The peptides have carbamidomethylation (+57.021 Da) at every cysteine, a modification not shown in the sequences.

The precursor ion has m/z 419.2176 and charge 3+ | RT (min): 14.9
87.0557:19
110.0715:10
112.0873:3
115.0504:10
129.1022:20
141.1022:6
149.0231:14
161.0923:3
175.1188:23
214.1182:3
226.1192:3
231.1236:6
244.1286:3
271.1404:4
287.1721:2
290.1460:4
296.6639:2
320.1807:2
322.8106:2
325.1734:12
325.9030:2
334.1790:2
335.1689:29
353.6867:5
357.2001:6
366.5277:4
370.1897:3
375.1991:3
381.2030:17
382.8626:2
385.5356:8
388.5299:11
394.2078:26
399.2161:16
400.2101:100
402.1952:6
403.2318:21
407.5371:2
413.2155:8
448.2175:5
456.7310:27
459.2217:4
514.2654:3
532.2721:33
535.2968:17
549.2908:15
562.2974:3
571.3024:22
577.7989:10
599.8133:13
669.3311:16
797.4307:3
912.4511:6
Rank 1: TK[GG]DKHEIDR (confidence 99%)
PTMs: a diglycine remnant of ubiquitin on K2; Share of listed intensity explained: 39%; Backbone bonds with an ion: 8 of 8; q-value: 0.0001; Measured neutral mass: 1254.631 Da; Order not fixed by the main ion series: none
Identified fragments:
- 110.0715: immonium H
- 112.0873: immonium R-NH3
- 175.1188: y1
- 290.1460: y2
- 335.1689: y5^2
- 353.6867: b5-H2O^2
- 385.5356: y8^3
- 399.2161: y6^2
- 403.2318: y3
- 413.2155: precursor-H2O^3
- 448.2175: y7-NH3^2
- 456.7310: y7^2
- 459.2217: b3
- 514.2654: y4-H2O
- 532.2721: y4
- 577.7989: y8^2
- 669.3311: y5
- 797.4307: y6
- 912.4511: y7

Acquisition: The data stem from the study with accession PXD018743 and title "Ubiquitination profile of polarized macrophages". The sample analysed here came from Mus musculus. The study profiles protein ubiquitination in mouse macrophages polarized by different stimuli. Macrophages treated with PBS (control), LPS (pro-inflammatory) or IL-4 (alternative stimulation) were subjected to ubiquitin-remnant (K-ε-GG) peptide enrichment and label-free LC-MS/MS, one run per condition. Sample conditions: material: macrophages; treatment: interleukin-4; extract: K-ε-GG ubiquitin remnant peptide enrichment. Proteolysis was carried out with trypsin. Instrument: Q Exactive (fragmentation by HCD).